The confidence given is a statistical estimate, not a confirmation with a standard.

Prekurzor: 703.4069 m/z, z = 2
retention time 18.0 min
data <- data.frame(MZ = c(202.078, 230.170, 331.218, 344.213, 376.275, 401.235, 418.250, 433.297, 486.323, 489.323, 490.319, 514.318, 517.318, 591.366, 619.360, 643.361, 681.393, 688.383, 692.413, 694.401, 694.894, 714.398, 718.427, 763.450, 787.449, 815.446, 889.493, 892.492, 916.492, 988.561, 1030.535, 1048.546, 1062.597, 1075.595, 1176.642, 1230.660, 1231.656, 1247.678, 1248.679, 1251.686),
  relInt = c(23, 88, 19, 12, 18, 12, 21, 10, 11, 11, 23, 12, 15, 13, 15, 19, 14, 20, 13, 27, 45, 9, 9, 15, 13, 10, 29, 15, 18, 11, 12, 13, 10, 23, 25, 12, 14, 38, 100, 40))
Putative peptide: [+229.1629]-NGIEATSAGK[+229.1629]
Probability: 0.99
Other contenders: none in contention
Formula: C54[13C]8H106N14[15N]2O20
Cleavages seen: 8 of 9
Residues the ladder does not order: S7-A8
Fragment matches: [(376.28, "y1"), (433.30, "y2"), (591.37, "y4"), (692.41, "y5"), (763.45, "y6"), (892.49, "y7"), (1062.60, "y9"), (344.21, "b1"), (401.24, "b2"), (514.32, "b3"), (643.36, "b4"), (714.40, "b5"), (815.45, "b6"), (1030.54, "b9"), (486.32, "a3"), (787.45, "a6"), (694.40, "parent-H2O^2+"), (694.89, "parent-NH3^2+"), (230.17, "intact tag")]

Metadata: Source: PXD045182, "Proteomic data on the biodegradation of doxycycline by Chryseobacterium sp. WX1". Organism(s): Chryseobacterium sp. P567. The sample: strain: WX1; material: cells; time: 24 h; medium: doxycycline degradation medium. Enzyme: trypsin. Setup: Orbitrap Exploris 480, HCD.